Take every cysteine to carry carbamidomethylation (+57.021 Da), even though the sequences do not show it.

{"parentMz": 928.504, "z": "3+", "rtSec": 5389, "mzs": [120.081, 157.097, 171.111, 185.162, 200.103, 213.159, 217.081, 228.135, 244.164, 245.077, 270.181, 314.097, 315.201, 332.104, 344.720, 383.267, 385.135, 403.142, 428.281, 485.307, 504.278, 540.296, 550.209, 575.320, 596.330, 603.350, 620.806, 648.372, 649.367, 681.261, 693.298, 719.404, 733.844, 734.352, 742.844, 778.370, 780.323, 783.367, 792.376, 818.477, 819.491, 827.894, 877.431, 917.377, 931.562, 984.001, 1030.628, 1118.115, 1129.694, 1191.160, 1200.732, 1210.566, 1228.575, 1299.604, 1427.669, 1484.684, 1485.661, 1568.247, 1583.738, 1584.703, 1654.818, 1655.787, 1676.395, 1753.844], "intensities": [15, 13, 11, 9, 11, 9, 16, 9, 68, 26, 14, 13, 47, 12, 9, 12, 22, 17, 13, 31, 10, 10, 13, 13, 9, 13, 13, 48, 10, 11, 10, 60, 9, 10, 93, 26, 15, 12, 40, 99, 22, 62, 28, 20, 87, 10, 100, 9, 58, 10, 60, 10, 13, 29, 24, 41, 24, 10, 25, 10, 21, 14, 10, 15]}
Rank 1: DESAFMVHPLTAQGVAVVIVAYGIAPK
Confidence: 0.90
Modifications: none
Matched intensity: 84%
Backbone bonds with an ion: 22 of 26
Order not fixed by the main ion series: D1-E2, P9-T11, P26-K27
Fragment assignments:
244.16  y2
315.20  y3
428.28  y4
485.31  y5
648.37  y6
719.40  y7
818.48  y8
931.56  y9
1030.63  y10
1129.69  y11
1200.73  y12
1191.16  y23++
245.08  b2
332.10  b3
403.14  b4
550.21  b5
681.26  b6
780.32  b7
917.38  b8
1228.58  b11
1299.60  b12
1427.67  b13
1484.68  b14
742.84  b14++
1583.74  b15
792.38  b15++
827.89  b16++
1753.84  b17
877.43  b17++
314.10  b3-H2O
385.14  b4-H2O
1210.57  b11-H2O
733.84  b14-H2O++
783.37  b15-H2O++
217.08  a2
157.10  internal GV
171.11  internal VA
185.16  internal VI-CO
200.10  internal AQ
213.16  internal VI
228.14  internal GVA
270.18  internal VAV
383.27  internal AVVI
120.08  imm(F)
734.35  b14-H2O++ 13C

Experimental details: Sample from Homo sapiens. Digestion protease: trypsin. How were the ions fragmented? By HCD.